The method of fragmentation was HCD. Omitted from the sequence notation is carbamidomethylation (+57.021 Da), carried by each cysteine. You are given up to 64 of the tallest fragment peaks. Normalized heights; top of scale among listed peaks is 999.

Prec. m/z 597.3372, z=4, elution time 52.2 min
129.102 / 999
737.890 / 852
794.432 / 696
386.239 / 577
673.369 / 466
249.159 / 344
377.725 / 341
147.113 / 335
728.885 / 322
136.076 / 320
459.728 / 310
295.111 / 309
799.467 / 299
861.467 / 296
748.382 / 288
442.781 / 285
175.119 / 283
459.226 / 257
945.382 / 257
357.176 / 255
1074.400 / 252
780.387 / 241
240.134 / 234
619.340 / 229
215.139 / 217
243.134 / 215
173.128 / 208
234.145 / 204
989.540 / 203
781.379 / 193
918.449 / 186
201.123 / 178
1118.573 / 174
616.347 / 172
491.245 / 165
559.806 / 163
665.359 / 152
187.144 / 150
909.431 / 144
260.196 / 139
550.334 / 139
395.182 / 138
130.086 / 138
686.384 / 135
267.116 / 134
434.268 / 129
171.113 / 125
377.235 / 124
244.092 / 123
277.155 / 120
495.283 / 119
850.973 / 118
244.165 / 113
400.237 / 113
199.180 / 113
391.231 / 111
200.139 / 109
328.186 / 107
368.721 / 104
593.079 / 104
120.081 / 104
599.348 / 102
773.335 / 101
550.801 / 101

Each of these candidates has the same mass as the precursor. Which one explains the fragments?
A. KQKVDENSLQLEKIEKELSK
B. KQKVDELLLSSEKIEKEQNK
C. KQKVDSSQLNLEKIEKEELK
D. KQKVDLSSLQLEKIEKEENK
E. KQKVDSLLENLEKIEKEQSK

Candidate E, KQKVDSLLENLEKIEKEQSK. Matches among the b and y ions: 3 for A, 2 for B, 5 for C, 5 for D and 17 for E.

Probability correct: 99%
Fragment assignments: 147.113: y1; 234.145: y2; 491.245: y4; 619.340: y5; 748.382: y6; 861.467: y7; 495.283: y8(2+); 559.806: y9(2+); 616.347: y10(2+); 673.369: y11(2+); 737.890: y12(2+); 794.432: y13(2+); 850.973: y14(2+); 599.348: b5; 686.384: b6; 799.467: b7; 400.237: b7(2+); 129.102: y1-H2O; 130.086: y1-NH3; 550.801: y9-H2O(2+); 728.885: y12-H2O(2+); 240.134: b2-NH3; 120.081: b2-H2O(2+); 391.231: b7-H2O(2+); 593.079: parent-NH3(4+); 357.176: int(LEN)